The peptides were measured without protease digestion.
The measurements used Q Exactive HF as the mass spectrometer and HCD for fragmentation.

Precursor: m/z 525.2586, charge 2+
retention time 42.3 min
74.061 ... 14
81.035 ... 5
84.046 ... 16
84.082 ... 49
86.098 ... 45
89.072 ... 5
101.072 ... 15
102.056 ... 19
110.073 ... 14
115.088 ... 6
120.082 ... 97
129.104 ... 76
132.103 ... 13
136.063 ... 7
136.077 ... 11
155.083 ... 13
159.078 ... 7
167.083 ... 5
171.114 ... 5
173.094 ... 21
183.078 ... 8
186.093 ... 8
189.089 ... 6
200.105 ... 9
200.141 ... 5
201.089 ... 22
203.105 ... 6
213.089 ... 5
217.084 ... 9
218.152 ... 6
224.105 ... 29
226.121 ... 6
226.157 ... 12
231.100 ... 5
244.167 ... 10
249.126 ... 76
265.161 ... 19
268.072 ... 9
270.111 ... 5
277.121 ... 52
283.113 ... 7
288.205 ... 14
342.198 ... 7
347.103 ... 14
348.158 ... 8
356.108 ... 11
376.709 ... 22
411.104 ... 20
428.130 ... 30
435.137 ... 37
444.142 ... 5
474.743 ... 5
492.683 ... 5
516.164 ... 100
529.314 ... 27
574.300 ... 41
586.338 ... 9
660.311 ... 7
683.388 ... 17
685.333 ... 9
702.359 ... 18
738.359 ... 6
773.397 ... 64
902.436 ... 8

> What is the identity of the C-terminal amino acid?
L/I (leucine or isoleucine).

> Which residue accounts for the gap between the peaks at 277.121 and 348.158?
The peaks are 71.037 apart, matching alanine (A) with residue mass 71.037.

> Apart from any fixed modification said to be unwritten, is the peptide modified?
No, there is none to report.

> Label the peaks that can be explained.
imm. F = 120.08; a2 = 249.13; y7 = 773.40; b2 = 277.12; imm. L/I = 86.10; y5 = 574.30; imm. E = 102.06; y6 = 702.36; imm. E-H2O = 84.05; imm. Q = 101.07; y2 = 288.21; y1 = 132.10; y6-NH3 = 685.33; y8 = 902.44; b3 = 348.16

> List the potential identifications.
FEAQGNDRL
ID confidence: 99%